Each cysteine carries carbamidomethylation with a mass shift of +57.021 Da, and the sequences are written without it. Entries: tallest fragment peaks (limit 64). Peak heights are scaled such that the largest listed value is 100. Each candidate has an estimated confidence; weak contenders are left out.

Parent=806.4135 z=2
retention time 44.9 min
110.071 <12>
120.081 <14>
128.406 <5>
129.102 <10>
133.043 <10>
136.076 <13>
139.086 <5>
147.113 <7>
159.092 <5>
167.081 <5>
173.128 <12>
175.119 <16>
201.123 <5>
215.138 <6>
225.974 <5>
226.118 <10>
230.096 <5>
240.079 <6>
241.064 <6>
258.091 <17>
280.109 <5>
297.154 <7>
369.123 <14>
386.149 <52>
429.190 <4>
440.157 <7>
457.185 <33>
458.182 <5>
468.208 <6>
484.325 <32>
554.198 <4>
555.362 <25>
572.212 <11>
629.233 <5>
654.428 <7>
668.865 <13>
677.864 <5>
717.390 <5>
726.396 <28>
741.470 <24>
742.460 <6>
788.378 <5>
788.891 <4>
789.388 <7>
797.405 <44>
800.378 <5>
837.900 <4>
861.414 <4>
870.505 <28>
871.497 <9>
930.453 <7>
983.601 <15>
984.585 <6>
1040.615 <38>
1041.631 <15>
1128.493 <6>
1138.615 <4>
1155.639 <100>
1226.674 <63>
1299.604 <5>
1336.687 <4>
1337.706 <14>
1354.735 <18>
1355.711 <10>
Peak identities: 133.043 a1, 175.119 y1, 226.118 int(PQ), 230.096 a2, 240.079 b2-H2O, 258.091 b2, 297.154 int(PQA), 369.123 b3-NH3, 386.149 b3, 429.190 a4, 440.157 b4-NH3, 457.185 b4, 484.325 y4, 554.198 b5-H2O, 555.362 y5, 572.212 b5, 629.233 b6, 654.428 y6, 668.865 y13-H2O++, 677.864 y13++, 717.390 y14-H2O++, 726.396 y14++, 741.470 y7, 797.405 p-H2O++, 870.505 y8, 1040.615 y10, 1128.493 b11, 1138.615 y11-NH3, 1155.639 y11, 1226.674 y12, 1337.706 y13-NH3, 1354.735 y13
Interpretation: CPQAN[Deamidated]GLESVAPLVR, 99%
Elemental formula: C68H114N20O23S | Theoretical neutral mass: 1610.8086 Da | Mass error: +2.4 ppm | Backbone bonds with an ion: 12 of 14 | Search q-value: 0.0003 | Measured neutral mass: 1610.812 Da

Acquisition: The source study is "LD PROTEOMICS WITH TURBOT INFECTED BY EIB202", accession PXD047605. organism=Scophthalmus maximus. Conditions of this sample: material: liver lipid droplets; time: 48 hours post-injection; treatment: PBS injection (control). The proteins underwent trypsin digestion. Setup: Q Exactive HF, HCD.